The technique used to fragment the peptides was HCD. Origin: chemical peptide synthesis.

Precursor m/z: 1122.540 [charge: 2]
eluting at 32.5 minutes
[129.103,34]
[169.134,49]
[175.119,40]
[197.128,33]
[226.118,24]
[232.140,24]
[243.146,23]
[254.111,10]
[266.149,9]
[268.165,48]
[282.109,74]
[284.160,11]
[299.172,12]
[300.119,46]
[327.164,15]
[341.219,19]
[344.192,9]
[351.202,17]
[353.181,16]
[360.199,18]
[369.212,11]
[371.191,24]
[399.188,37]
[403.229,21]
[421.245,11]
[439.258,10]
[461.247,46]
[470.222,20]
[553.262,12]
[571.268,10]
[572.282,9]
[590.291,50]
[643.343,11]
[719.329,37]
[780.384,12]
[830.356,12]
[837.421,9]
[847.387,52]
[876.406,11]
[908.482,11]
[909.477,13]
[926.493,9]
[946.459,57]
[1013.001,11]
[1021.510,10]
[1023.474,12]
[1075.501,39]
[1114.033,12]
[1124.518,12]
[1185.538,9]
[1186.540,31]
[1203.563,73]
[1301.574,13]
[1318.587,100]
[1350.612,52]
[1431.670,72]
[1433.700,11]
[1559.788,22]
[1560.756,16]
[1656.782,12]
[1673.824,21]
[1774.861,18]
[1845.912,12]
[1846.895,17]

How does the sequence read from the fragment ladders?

The 2+ precursor ion, m/z 1122.540, has neutral mass 2243.065 Da.

Take water plus a proton (19.018) as the start and read the y series from the C-terminus:
y1 175.119: +156.101 = R
y2 232.140: +57.021 = G
y3 360.199: +128.059 = Q
y4 461.247: +101.048 = T
y5 590.291: +129.044 = E
y6 719.329: +129.038 = E
y7 847.387: +128.058 = Q
y8 946.459: +99.072 = V
y9 1075.501: +129.042 = E
y10 1203.563: +128.062 = Q
y11 1318.587: +115.024 = D
y12 1431.670: +113.083 = L/I
y14 1673.824: +242.154 = a gap that may be K + N (this step gives no order)
y15 1774.861: +101.037 = T
y16 1845.912: +71.051 = A
Last y ion to MH+: 398.16 = a gap (residues unknown)

b-ion ladder, read starting at the N-terminus, from a single proton (1.007):
b? 300.119: +299.112 = a gap (residues unknown)
b? 399.188: +99.069 = V
b? 470.222: +71.034 = A
b? 571.268: +101.046 = T
b? 926.493: +355.225 = a gap (residues unknown)

That gives <gap 299.112>VAT<gap 242.154>LDQEVQEETQGR; these steps do not settle the rest. L = Leu or Ile.

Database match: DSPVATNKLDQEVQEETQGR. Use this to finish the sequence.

299.112 = DSP (calculated 299.112)
242.154 = NK (calculated 242.138)
Calculated mass 2243.067 Da; observed 2243.065 Da.

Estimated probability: 99%
Matched peaks: y1 at 175.12 | y2 at 232.14 | y3 at 360.20 | y4 at 461.25 | y5 at 590.29 | y6 at 719.33 | y7 at 847.39 | y8 at 946.46 | y9 at 1075.50 | y10 at 1203.56 | y11 at 1318.59 | y12 at 1431.67 | y13++ at 780.38 | y14 at 1673.82 | y15 at 1774.86 | y16 at 1845.91 | y18++ at 1021.51 | b3 at 300.12 | b4 at 399.19 | b5 at 470.22 | b6 at 571.27 | b9 at 926.49 | y5-H2O at 572.28 | y7-NH3 at 830.36 | y10-H2O at 1185.54 | y10-NH3 at 1186.54 | y11-NH3 at 1301.57 | y14-NH3 at 1656.78 | y18-NH3++ at 1013.00 | b3-H2O at 282.11 | b6-H2O at 553.26 | b9-H2O at 908.48 | b9-NH3 at 909.48 | a4 at 371.19 | parent-NH3++ at 1114.03 | internal-PV-CO at 169.13 | internal-PV at 197.13 | internal-NK at 243.15 | internal-SPV-H2O at 266.15 | internal-PVA at 268.17 | internal-SPV at 284.16 | internal-TNK at 344.19 | internal-PVAT at 369.21